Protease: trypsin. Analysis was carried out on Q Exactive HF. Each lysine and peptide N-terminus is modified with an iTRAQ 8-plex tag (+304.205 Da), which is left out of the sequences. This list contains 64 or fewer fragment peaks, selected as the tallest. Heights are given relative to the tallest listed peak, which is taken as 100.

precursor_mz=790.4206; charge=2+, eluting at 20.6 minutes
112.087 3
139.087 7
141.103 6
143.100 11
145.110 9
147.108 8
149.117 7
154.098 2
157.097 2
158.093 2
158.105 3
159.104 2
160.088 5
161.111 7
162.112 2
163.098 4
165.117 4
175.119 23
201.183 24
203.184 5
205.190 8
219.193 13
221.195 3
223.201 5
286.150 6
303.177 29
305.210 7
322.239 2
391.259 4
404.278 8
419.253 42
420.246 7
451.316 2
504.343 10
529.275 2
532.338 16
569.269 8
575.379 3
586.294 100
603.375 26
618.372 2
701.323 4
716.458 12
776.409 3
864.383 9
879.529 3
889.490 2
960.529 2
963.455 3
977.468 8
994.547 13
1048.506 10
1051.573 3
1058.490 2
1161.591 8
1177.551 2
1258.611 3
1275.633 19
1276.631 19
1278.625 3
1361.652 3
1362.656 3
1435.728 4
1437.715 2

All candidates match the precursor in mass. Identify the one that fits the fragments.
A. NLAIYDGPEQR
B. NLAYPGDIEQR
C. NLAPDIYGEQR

(A)

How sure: very strong, 99%
Peaks accounted for:
175.119  y1
303.177  y2
529.275  y4
586.294  y5
701.323  y6
864.383  y7
977.468  y8
1048.506  y9
1161.591  y10
419.253  b1
532.338  b2
603.375  b3
716.458  b4
879.529  b5
994.547  b6
1051.573  b7
158.093  y1-NH3
286.150  y2-NH3
569.269  y5-NH3
391.259  a1
504.343  a2
575.379  a3
112.087  imm(R-NH3)
305.210  whole tag